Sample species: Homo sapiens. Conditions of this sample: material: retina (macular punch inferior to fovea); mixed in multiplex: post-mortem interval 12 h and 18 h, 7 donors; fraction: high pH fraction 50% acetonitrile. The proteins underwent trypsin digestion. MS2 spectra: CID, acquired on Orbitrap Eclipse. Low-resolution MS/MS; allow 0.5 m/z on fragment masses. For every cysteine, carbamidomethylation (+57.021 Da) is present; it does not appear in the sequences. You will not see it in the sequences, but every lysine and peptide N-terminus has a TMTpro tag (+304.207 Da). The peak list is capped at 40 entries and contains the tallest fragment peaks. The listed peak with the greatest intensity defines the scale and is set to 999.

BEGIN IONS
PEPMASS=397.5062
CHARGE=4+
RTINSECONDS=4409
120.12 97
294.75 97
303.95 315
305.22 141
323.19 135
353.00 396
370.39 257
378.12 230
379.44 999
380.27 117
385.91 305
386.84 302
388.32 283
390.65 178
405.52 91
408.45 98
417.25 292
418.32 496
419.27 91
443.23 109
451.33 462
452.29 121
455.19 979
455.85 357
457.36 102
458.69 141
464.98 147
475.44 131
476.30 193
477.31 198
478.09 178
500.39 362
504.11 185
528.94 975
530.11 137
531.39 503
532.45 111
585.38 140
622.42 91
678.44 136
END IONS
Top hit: LLFHLAHK - 99%
Modified residues: only the fixed ones
Molecular formula: C64[13C]14H125N15[15N]4O15
Theoretical neutral mass: 1585.9954 Da
Precursor mass error: +0.2 ppm
Matched intensity: 52%
Bond coverage: 7 of 7
Protein match: Intraflagellar transport protein 56 (IFT56, A0AVF1)
Location: 126-133
Species: Homo sapiens
Neutral mass: 1585.996 Da
Order not fixed by the main ion series: none
Peaks accounted for: y5++ 455.19, y6++ 528.94, b2 531.39, b1 418.32, y1 451.33, y6+++ 353.00, b6++ 500.39, y5+++ 303.95, b5++ 464.98, y7++ 585.38, b3 678.44, y1 13C 452.29, b2 13C 532.45, b4++ 408.45, imm. F 120.12, y2++ 294.75, b1 13C 419.27